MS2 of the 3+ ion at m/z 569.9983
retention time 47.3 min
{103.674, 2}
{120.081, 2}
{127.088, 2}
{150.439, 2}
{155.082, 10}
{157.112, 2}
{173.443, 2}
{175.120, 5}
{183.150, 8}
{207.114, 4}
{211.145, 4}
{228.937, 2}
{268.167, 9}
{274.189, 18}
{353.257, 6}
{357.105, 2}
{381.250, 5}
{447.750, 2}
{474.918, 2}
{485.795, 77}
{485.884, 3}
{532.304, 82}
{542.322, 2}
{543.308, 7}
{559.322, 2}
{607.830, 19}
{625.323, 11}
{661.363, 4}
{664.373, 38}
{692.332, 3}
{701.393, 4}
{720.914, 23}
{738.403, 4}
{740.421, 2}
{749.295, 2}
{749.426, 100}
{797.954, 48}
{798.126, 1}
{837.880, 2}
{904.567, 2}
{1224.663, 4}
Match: LPGLLEDLRAAGVEVR - 99%
Modifications: none
Elemental formula: C75H130N22O23
Precursor error: +3.0 ppm
Share of listed intensity explained: 91%
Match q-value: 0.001
Measured neutral mass: 1706.973 Da
Cleavage: one end was not made by the enzyme
Matched peaks: 749.426 y14++, 532.304 y15+++, 485.795 y9++, 797.954 y15++, 664.373 y12++, 720.914 y13++, 607.830 y11++, 274.189 y2, 625.323 PGLLED internal, 155.082 PG internal, 268.167 b3, 183.150 a2, 543.308 y10++, 353.257 a4, 381.250 b4, 175.120 y1, 738.403 b7, 211.145 b2, 701.393 y7, 740.421 y14-H2O++, 127.088 PG-CO internal, 559.322 y5

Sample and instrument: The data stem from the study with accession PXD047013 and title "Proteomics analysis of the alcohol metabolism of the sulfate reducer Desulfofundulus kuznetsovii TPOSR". The sample was obtained from Desulfofundulus sp. TPOSR. Recorded for this sample: strain: TPOSR (DSM 110707); genome: GCF_011393055.1; material: cells; treatment: lactate (20 mM) as electron donor; time: mid-exponential phase. Proteolytic enzyme: trypsin. Fragmentation by HCD; spectra measured on Orbitrap Exploris 480.